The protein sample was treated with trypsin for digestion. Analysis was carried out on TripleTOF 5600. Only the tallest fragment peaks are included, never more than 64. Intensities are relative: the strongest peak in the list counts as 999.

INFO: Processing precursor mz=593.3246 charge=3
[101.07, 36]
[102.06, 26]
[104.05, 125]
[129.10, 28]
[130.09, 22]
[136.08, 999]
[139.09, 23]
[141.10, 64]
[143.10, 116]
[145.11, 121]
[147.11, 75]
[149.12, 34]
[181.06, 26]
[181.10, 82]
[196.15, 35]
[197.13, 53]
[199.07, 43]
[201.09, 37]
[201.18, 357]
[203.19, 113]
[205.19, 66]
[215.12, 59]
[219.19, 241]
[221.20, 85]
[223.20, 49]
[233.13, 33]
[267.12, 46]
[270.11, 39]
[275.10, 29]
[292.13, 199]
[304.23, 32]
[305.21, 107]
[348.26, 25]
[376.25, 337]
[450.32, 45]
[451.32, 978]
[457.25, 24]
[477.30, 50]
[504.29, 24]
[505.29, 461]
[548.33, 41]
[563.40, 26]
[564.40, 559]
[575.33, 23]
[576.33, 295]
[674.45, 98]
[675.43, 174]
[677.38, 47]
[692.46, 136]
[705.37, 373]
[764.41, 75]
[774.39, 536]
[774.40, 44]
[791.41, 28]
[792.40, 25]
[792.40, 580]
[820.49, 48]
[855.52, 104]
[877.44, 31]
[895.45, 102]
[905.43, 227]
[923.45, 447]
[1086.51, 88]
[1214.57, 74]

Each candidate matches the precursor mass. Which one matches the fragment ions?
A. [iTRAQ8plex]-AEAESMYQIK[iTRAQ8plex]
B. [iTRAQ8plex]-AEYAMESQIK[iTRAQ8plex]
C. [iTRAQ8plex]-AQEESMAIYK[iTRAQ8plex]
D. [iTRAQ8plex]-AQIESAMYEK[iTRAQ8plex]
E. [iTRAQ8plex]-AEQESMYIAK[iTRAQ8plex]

A; [iTRAQ8plex]-AEAESMYQIK[iTRAQ8plex]. How many b and y ions does each candidate match? 12 for A, 7 for B, 2 for C, 2 for D and 3 for E.

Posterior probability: 99%
Labelled peaks: 136.08 -> imm. Y, 451.32 -> y1, 792.40 -> b5, 564.40 -> y2, 774.39 -> b5-18, 505.29 -> b2, 923.45 -> b6, 705.37 -> b4, 376.25 -> b1, 576.33 -> b3, 905.43 -> b6-18, 292.13 -> int(YQ), 675.43 -> y3-17, 692.46 -> y3, 104.05 -> imm. M, 305.21 -> tag ion, 855.52 -> y4, 895.45 -> a6, 674.45 -> y3-18, 1086.51 -> b7, 764.41 -> a5, 1214.57 -> b8, 477.30 -> a2, 677.38 -> a4, 548.33 -> a3, 201.09 -> int(EA), 102.06 -> imm. E, 348.26 -> a1